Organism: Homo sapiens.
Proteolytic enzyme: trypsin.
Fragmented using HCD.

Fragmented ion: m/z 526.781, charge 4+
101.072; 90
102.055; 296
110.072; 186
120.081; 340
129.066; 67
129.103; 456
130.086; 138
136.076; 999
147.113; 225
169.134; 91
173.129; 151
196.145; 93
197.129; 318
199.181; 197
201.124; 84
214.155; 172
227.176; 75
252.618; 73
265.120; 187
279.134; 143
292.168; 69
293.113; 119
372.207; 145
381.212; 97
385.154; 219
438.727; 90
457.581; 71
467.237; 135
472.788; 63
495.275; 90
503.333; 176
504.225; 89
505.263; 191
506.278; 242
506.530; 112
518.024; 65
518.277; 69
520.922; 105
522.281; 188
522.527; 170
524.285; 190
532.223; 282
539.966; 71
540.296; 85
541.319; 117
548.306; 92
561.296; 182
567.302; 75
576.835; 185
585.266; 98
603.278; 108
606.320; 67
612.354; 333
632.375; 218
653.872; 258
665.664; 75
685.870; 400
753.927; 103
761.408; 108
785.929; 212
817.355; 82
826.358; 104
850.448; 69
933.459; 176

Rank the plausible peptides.
QLYESLM(ox)AAHASRDRVIK
Certainty: near certain

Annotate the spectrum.
| m/z | ion |
|---|---|
| 101.072 | a1 |
| 102.055 | immonium E |
| 110.072 | immonium H |
| 129.103 | y1-18 |
| 130.086 | y1-17 |
| 136.076 | immonium Y |
| 147.113 | y1 |
| 214.155 | a2 |
| 457.581 | y12^3+ |
| 472.788 | y8^2+ |
| 495.275 | y13^3+ |
| 522.281 | precursor-18^4+ |
| 522.527 | precursor-17^4+ |
| 524.285 | y14^3+ |
| 541.319 | y9^2+ |
| 567.302 | y15^3+ |
| 576.835 | y10^2+ |
| 603.278 | b5-18 |
| 612.354 | y11^2+ |
| 653.872 | y12-64^2+ |
| 685.870 | y12^2+ |
| 753.927 | y14-64^2+ |
| 785.929 | y14^2+ |
| 850.448 | y15^2+ |

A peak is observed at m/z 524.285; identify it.
m/z 524.285 is due to y14^3+, that is, the last 14 residues (SLMAAHASRDRVIK), charge 3+.